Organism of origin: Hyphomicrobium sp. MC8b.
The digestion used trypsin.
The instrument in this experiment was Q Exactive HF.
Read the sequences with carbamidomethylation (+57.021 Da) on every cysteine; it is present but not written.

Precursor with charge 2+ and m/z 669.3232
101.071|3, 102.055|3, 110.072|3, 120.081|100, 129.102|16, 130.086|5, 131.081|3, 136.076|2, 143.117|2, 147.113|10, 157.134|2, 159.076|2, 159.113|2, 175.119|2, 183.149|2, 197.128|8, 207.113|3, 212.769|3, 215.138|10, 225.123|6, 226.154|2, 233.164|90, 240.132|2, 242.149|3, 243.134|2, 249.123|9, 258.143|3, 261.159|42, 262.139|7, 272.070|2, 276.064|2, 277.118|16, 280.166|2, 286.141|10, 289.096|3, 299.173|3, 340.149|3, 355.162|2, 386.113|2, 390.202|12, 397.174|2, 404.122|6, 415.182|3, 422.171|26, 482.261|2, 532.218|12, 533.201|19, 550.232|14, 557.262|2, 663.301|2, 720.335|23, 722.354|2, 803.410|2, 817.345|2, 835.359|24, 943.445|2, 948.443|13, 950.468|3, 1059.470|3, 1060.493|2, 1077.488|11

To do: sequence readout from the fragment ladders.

With m/z 669.3232 and charge 2+, the precursor has a neutral mass of 1336.632 Da.

Reading from the C-terminal end, the y series starts at water plus a proton (19.018):
y1 147.113: +128.095 = K
y2 262.139: +115.026 = D
y3 422.171: +160.032 = C(+57.02)
y4 550.232: +128.061 = Q
y6 720.335: +170.103 = a gap (could be A + V, or G + L/I, in either order)
y7 835.359: +115.024 = D
y8 948.443: +113.084 = L/I
y9 1077.488: +129.045 = E
The last y ion falls 260.15 short of MH+, which corresponds to a gap (could be F + L/I, in either order)

The b ladder begins at 1.007 (a proton) and is read from the N-terminus:
b2 261.159: +260.152 = a gap (could be F + L/I, in either order)
b3 390.202: +129.043 = E

From these steps alone: [260.152]ELD[170.103]QCDK. Read L as L or I.

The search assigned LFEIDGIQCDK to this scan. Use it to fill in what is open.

LF accounts for the 260.152 gap (calc. 260.152).
GI accounts for the 170.103 gap (calc. 170.106).
Its calculated mass is 1336.633 Da, and the precursor gives 1336.632.

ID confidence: 0.99
Peak assignments:
Imm-F	120.081
a_2	233.164
b_2	261.159
y_3	422.171
y_7	835.359
y_6	720.335
y_4-NH3	533.201
y_1-H2O	129.102
internal FE	277.118
y_4	550.232
y_8	948.443
y_4-H2O	532.218
b_3	390.202
y_9	1077.488
internal EI-CO	215.138
y_1	147.113
internal IDG	286.141
internal FE-CO	249.123
y_2	262.139
internal QCD	404.122
internal EI-H2O	225.123
y_1-NH3	130.086
Imm-Q	101.071
internal EIDG	415.182
Imm-E	102.055
internal QC	289.096
internal IQ	242.149
internal GIQ	299.173
internal CD	276.064
internal EI	243.134
y_7-H2O	817.345